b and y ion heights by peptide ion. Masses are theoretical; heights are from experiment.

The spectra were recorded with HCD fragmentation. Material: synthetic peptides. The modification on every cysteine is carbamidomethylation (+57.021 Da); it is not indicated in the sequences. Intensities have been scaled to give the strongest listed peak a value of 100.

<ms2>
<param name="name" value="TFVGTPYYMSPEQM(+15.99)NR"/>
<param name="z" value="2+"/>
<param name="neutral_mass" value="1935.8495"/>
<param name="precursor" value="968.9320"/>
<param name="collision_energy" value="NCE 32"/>
<mz_values>175.119 249.123 289.162 348.192 405.213 436.197 506.261 564.256 716.305 790.351 877.383 1008.424 1171.487 1334.550 1431.603 1589.672</mz_values>
<intensity_values>20 100 7 16 11 6 5 16 19 55 62 42 40 16 99 20</intensity_values>
<ann>"y(1)" "b(2)" "y(2)" "b(3)" "b(4)" "y(3)" "b(5)" "y(4)" "y(11)++" "y(6)" "y(7)" "y(8)" "y(9)" "y(10)" "y(11)" "y(13)"</ann>
</ms2>

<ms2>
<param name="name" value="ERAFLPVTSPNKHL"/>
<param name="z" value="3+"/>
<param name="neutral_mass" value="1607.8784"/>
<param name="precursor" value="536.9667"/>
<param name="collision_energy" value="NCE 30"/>
<mz_values>132.102 252.632 269.161 286.151 304.679 309.174 348.195 357.700 397.256 398.719 407.235 448.253 457.758 496.780 504.257 511.299 608.352 617.341 662.375 695.383 739.399 796.431 813.462 895.500 914.509 992.552 1001.541 1340.732</mz_values>
<intensity_values>10 1 11 1 12 8 10 51 3 10 3 1 6 14 17 3 31 100 1 18 3 36 18 5 3 4 2 1</intensity_values>
<ann>"y(1)" "b(4)++" "y(2)" "b(2)" "y(5)++" "b(5)++" "y(6)++" "b(6)++" "y(3)" "y(7)++" "b(7)++" "y(8)++" "b(8)++" "y(9)++" "b(4)" "y(4)" "y(5)" "b(5)" "y(12)++" "y(6)" "b(13)++" "y(7)" "b(7)" "y(8)" "b(8)" "y(9)" "b(9)" "b(12)"</ann>
</ms2>

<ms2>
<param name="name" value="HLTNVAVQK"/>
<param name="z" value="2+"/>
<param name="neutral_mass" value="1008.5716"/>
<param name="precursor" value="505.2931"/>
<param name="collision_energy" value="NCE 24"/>
<mz_values>147.113 251.150 275.171 318.677 368.211 636.346 735.415 759.436 872.520</mz_values>
<intensity_values>34 100 19 17 14 18 26 88 29</intensity_values>
<ann>"y(1)" "b(2)" "y(2)" "b(6)++" "b(7)++" "b(6)" "b(7)" "y(7)" "y(8)"</ann>
</ms2>

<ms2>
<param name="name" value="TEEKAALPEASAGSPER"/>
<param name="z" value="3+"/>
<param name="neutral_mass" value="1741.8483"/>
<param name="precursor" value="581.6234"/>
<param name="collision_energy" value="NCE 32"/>
<mz_values>175.119 231.098 304.162 352.172 360.140 372.200 401.214 420.727 485.248 488.246 500.738 520.767 545.268 557.280 559.272 564.283 616.305 628.312 628.318 630.309 703.337 743.393 774.374 903.417 969.489 1000.469 1040.526</mz_values>
<intensity_values>13 14 1 2 4 2 19 9 14 20 20 6 100 2 6 4 46 2 2 17 60 54 35 12 11 8 4</intensity_values>
<ann>"y(1)" "b(2)" "y(2)" "y(7)++" "b(3)" "b(7)++" "y(3)" "b(8)++" "b(9)++" "y(4)" "y(10)++" "b(10)++" "y(5)" "y(11)++" "b(5)" "b(11)++" "y(6)" "b(13)++" "y(13)++" "b(6)" "y(7)" "b(7)" "y(8)" "y(9)" "b(9)" "y(10)" "b(10)"</ann>
</ms2>

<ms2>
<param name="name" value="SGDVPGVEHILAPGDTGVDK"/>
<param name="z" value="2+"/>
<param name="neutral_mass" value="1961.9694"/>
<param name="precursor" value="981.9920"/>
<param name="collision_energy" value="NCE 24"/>
<mz_values>147.113 260.088 262.140 359.156 519.277 612.299 741.341 754.391 788.378 802.918 852.452 859.416 878.400 972.500 991.484 1085.584 1104.568 1175.605 1222.643 1351.685 1444.707 1507.775 1604.828</mz_values>
<intensity_values>2 10 8 5 22 5 5 4 54 100 32 29 9 15 12 6 17 28 11 13 11 6 9</intensity_values>
<ann>"y(1)" "b(3)" "y(2)" "b(4)" "y(5)" "b(7)" "b(8)" "y(15)++" "y(8)" "y(16)++" "y(17)++" "y(9)" "b(9)" "y(10)" "b(10)" "y(11)" "b(11)" "b(12)" "y(12)" "y(13)" "b(15)" "y(15)" "y(16)"</ann>
</ms2>

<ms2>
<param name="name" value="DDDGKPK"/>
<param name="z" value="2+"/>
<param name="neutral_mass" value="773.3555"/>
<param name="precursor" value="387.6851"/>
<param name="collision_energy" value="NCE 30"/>
<mz_values>147.113 231.061 244.166 330.172 429.282 544.309</mz_values>
<intensity_values>91 49 100 10 47 56</intensity_values>
<ann>"y(1)" "b(2)" "y(2)" "y(6)++" "y(4)" "y(5)"</ann>
</ms2>